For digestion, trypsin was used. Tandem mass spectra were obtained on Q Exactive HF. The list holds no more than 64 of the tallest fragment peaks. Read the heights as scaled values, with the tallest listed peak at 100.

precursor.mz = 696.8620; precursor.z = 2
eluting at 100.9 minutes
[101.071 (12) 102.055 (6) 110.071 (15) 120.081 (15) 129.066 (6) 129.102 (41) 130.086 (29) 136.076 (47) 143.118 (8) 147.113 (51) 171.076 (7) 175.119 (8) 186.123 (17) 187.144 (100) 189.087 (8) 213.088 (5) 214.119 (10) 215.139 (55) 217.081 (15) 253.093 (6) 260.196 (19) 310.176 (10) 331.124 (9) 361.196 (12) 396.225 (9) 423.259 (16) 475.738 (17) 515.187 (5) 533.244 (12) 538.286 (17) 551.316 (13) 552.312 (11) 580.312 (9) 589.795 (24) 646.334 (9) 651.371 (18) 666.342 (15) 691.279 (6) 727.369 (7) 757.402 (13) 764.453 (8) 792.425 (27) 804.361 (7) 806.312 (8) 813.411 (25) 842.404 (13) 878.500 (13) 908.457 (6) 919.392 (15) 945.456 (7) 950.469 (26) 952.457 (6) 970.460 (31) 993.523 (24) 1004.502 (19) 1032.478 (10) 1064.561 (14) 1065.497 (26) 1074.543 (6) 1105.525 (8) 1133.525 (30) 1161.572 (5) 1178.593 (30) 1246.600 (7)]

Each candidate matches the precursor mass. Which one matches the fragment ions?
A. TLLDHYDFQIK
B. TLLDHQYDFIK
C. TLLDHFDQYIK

TLLDHFDQYIK, listed as C. b and y ions matched: 14 for A, 14 for B and 19 for C.

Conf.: 99%
Ion assignments: 101.071: imm Q, 110.071: imm H, 120.081: imm F, 129.102: y1-H2O, 130.086: y1-NH3, 136.076: imm Y, 147.113: y1, 187.144: a2, 215.139: b2, 253.093: DH internal, 260.196: y2, 423.259: y3, 475.738: y7^2, 515.187: DHFD internal, 551.316: y4, 552.312: a5, 580.312: b5, 589.795: y9^2, 646.334: y10^2, 666.342: y5, 727.369: b6, 813.411: y6, 842.404: b7, 950.469: y7, 952.457: b8-H2O, 970.460: b8, 1065.497: y8, 1105.525: a9, 1133.525: b9, 1178.593: y9, 1246.600: b10
Likely interfering peptide: TDNADNLLDLYK/2 at m/z 697.84, with 217.081: b2, 310.176: y2, 331.124: b3, 538.286: y4, 651.371: y5, 764.453: y6, 878.500: y7, 993.523: y8, 1064.561: y9